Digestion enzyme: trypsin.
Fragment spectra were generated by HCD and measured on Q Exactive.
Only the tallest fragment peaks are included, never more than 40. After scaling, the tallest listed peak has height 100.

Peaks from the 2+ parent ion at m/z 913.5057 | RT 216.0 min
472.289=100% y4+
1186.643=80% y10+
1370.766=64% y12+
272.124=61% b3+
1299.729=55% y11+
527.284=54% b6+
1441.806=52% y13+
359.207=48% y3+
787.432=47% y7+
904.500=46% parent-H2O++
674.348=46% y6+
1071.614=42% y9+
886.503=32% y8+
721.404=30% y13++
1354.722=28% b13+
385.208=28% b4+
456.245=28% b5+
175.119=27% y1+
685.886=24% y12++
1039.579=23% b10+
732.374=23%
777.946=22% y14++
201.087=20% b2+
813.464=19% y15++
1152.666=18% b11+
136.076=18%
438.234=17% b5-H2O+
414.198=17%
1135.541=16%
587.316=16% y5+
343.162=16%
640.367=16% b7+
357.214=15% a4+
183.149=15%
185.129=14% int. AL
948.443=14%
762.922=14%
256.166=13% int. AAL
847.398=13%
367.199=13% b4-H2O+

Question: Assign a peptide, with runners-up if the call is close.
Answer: EAALAAIDK(cam)VLSDLPSR (0.90)

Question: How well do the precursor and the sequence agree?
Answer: Using the theoretical m/z of 913.5045, one obtains an error of +1.3 ppm.

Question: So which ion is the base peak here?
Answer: m/z 472.289 is assigned as y4+, that is, the last 4 residues (LPSR), charge 1+.